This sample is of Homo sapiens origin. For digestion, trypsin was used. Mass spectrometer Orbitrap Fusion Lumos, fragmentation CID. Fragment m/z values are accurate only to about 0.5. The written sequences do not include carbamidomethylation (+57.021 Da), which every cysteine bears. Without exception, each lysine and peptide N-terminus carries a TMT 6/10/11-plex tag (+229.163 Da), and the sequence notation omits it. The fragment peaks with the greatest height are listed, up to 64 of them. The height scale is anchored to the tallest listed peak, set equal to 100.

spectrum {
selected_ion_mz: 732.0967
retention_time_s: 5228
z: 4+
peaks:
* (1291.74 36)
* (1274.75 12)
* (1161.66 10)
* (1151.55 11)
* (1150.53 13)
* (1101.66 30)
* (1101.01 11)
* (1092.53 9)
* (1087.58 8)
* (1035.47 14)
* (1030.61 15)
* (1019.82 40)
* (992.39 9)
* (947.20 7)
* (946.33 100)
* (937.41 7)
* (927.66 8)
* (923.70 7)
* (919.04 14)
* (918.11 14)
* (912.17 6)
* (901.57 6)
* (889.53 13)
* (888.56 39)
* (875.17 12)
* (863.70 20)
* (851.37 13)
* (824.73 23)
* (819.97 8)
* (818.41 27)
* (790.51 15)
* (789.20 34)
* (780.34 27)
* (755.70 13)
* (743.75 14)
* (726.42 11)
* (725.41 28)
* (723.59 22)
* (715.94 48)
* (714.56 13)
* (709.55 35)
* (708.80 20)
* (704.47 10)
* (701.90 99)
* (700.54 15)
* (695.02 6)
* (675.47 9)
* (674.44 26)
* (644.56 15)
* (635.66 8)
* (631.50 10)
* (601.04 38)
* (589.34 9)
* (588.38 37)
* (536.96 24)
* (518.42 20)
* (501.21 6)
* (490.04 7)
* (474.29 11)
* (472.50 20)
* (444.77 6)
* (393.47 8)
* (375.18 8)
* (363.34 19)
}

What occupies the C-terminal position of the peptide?
R, that is, arginine.

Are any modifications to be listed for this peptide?
The answer is no.

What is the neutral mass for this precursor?
2924.358 Da, the result of (m/z minus 1.00728) times 4.

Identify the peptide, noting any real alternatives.
RDLSIEEQSECAQDFYHNVAER
ID confidence: almost certain
Other candidates: none found

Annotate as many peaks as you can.
* 363.34 = y6++
* 375.18 = y3
* 472.50 = b6++
* 474.29 = y4
* 501.21 = b2
* 518.42 = y8++
* 536.96 = b7++
* 588.38 = y5
* 589.34 = y5 iso1
* 601.04 = b8++
* 644.56 = b9++
* 725.41 = y6
* 726.42 = y6 iso1
* 755.70 = y12++
* 789.20 = b11++
* 818.41 = b18+++
* 819.97 = y13++
* 824.73 = b12++
* 851.37 = b19+++
* 863.70 = y14++
* 875.17 = b20+++
* 888.56 = y7
* 889.53 = y7 iso1
* 918.11 = b21+++
* 927.66 = y15++
* 946.33 = b14++
* 992.39 = y16++
* 1019.82 = b15++
* 1035.47 = y8
* 1101.01 = b16++
* 1150.53 = y9
* 1151.55 = y9 iso1

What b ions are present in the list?
b2, b6, b7, b8, b9, b11, b12, b14, b15, b16, b18, b19, b20 and b21.